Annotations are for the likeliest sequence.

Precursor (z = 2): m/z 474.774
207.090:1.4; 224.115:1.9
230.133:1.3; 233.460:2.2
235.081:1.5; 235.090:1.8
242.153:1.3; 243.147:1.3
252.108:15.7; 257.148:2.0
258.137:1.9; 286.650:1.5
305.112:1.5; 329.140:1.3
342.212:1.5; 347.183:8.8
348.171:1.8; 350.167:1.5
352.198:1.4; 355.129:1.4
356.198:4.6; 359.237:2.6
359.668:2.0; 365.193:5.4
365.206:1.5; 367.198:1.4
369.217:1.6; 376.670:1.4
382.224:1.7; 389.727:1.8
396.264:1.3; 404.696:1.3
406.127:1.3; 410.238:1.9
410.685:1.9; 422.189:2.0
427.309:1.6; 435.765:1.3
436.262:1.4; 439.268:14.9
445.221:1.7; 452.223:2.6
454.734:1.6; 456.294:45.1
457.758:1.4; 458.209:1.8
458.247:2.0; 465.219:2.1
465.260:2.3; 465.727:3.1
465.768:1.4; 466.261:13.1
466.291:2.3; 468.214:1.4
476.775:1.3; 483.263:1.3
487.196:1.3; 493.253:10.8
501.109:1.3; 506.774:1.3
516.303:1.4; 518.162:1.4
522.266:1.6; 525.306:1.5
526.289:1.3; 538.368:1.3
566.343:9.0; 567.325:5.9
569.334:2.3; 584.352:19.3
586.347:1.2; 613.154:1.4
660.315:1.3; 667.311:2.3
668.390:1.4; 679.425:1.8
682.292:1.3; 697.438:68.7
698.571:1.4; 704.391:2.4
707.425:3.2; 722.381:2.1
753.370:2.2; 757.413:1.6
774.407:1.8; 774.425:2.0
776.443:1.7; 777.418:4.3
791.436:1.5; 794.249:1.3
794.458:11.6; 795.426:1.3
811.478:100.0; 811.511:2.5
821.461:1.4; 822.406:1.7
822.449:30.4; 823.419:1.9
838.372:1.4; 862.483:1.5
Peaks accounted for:
ion	m/z
y3 +LAR	359.24
y4 +P	456.29
y5 +Q	584.35
y6 +L	697.44
y7 +N	811.48
b2 +HN	252.11
b3 +L	365.19
b4 +Q	493.25
b6²⁺ +PL	352.20
b7 +A	774.43
y3-NH3	342.21
y4-NH3	439.27
y5-NH3	567.33
y7-NH3	794.46
b2-NH3	235.08
b3-H2O	347.18
b3-NH3	348.17
b5-H2O²⁺	286.65
a2	224.12
a4	465.26
p-H2O²⁺	465.77
p-NH3²⁺	466.26
int. QPLA	410.24
Interpretation: HNLQPLAR
Estimated confidence: 99%
Competing matches: -
Chemical formula: C41H69N15O11 | Measured neutral mass: 947.533 Da

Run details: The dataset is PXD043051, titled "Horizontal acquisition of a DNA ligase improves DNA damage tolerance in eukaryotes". In terms of species, the sample is from Adineta vaga. Recorded for this sample: material: whole animal soluble protein extract. enzyme=trypsin. The measurements were made on timsTOF Pro.